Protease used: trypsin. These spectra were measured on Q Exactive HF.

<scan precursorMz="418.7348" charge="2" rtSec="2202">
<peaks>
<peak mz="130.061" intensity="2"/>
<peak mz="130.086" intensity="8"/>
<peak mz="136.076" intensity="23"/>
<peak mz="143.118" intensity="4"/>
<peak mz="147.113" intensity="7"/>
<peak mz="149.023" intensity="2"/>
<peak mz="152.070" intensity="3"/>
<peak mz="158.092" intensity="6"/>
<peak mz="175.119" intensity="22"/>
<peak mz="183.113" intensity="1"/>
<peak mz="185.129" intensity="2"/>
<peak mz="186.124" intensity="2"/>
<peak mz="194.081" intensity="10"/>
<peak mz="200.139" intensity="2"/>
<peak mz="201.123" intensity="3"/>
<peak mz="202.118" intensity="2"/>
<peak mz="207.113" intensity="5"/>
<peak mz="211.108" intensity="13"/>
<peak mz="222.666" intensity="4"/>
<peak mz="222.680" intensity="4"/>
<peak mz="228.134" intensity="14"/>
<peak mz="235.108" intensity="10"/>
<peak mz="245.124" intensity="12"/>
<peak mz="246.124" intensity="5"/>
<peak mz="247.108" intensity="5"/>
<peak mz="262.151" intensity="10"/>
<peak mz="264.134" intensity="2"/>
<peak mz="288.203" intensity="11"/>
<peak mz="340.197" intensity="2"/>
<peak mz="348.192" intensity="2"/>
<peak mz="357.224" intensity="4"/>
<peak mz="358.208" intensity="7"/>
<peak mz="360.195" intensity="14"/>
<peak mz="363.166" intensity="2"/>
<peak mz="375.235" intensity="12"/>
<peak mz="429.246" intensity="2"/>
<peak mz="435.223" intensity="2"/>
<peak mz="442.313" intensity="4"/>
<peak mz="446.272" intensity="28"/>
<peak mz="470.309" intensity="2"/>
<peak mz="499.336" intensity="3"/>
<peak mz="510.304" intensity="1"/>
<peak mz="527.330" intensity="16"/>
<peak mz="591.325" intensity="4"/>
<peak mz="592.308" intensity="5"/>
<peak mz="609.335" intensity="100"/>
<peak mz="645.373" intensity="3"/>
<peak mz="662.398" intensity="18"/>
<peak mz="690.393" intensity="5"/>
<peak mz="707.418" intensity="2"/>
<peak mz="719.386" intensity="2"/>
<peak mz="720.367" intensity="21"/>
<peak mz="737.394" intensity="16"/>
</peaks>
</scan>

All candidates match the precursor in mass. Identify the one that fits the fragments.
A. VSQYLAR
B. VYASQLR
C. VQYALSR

C; VQYALSR. Totals of matched b and y ions: 3 for A, 3 for B and 7 for C.

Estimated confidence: 0.99
Fragment ions:
m/z 136.08: imm Y
m/z 158.09: y1-NH3
m/z 175.12: y1
m/z 183.11: int(LS-H2O)
m/z 185.13: int(AL)
m/z 200.14: a2
m/z 201.12: int(LS)
m/z 207.11: int(YA-CO)
m/z 211.11: b2-NH3
m/z 228.13: b2
m/z 235.11: int(YA)
m/z 245.12: y2-NH3
m/z 262.15: y2
m/z 348.19: int(YAL)
m/z 357.22: y3-H2O
m/z 358.21: y3-NH3
m/z 360.20: y6-H2O++
m/z 363.17: int(QYA)
m/z 375.24: y3
m/z 429.25: y4-NH3
m/z 435.22: int(YALS)
m/z 446.27: y4
m/z 591.33: y5-H2O
m/z 592.31: y5-NH3
m/z 609.34: y5
m/z 719.39: y6-H2O
m/z 720.37: y6-NH3
m/z 737.39: y6